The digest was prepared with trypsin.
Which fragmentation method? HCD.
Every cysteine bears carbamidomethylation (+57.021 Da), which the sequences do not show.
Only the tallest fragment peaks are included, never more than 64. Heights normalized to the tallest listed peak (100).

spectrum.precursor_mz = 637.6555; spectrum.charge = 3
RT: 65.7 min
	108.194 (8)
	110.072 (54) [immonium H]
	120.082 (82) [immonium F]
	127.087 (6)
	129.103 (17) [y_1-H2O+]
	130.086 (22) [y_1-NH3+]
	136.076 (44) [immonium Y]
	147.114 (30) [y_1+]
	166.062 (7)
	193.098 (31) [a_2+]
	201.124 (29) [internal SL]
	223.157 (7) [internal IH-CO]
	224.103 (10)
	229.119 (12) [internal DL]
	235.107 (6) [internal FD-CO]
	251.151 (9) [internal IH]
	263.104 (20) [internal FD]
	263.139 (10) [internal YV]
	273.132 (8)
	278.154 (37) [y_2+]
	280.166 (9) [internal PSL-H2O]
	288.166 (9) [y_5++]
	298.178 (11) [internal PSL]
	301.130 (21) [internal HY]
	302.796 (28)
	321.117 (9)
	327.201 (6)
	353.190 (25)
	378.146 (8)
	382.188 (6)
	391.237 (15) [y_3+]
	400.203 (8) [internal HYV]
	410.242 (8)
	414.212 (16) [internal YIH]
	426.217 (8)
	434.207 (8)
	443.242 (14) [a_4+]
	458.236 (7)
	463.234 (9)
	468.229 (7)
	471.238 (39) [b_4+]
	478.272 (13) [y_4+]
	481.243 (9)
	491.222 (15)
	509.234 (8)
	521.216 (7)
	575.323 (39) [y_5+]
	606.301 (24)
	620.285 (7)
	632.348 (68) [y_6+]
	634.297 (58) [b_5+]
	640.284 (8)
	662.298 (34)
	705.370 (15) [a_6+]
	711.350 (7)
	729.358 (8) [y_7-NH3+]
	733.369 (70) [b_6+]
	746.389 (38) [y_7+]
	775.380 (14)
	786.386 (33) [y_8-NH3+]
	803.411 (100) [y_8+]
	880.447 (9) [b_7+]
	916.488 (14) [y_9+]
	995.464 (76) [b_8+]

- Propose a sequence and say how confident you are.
  GYIHYVFDLGNGPSLMK (confidence 99%)